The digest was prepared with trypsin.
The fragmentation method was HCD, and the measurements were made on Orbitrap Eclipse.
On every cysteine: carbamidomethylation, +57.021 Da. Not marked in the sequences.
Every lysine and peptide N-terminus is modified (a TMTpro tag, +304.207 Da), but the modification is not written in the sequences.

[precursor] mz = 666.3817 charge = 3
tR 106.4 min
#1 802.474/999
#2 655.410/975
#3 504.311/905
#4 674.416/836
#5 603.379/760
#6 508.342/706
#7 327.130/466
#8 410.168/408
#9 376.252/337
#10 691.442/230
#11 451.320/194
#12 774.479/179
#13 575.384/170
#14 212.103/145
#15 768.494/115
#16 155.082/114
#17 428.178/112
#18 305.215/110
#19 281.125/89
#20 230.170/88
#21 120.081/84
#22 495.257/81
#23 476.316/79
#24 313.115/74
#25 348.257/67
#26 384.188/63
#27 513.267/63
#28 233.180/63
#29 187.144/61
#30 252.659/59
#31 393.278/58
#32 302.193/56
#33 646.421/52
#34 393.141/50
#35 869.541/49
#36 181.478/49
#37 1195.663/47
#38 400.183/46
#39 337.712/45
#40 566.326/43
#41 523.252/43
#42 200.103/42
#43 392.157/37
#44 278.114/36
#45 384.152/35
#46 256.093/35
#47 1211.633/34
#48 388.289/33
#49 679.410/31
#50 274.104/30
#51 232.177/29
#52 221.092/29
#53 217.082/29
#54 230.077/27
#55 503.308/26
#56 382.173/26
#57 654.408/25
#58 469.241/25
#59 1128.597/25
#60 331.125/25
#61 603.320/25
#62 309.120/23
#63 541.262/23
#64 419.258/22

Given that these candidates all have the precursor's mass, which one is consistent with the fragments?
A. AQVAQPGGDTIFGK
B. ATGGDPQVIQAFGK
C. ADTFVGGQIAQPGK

A: AQVAQPGGDTIFGK.

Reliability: 99%
Explained peaks: 802.474 [b5] | 655.410 [y3] | 504.311 [b2] | 674.416 [b4] | 603.379 [b3] | 508.342 [y2] | 327.130 [int PGGD] | 376.252 [b1] | 451.320 [y1] | 774.479 [a5] | 575.384 [a3] | 212.103 [int PGG] | 768.494 [y4] | 155.082 [int PG] | 428.178 [int PGGDT] | 305.215 [whole tag] | 120.081 [imm. F] | 476.316 [a2] | 348.257 [a1] | 646.421 [a4] | 869.541 [y5] | 1195.663 [y9] | 200.103 [int AQ] | 256.093 [int GDT-H2O] | 1211.633 [b10-H2O] | 274.104 [int GDT] | 217.082 [int DT] | 230.077 [int GGD] | 1128.597 [b9] | 331.125 [int GGDT] | 541.262 [int PGGDTI]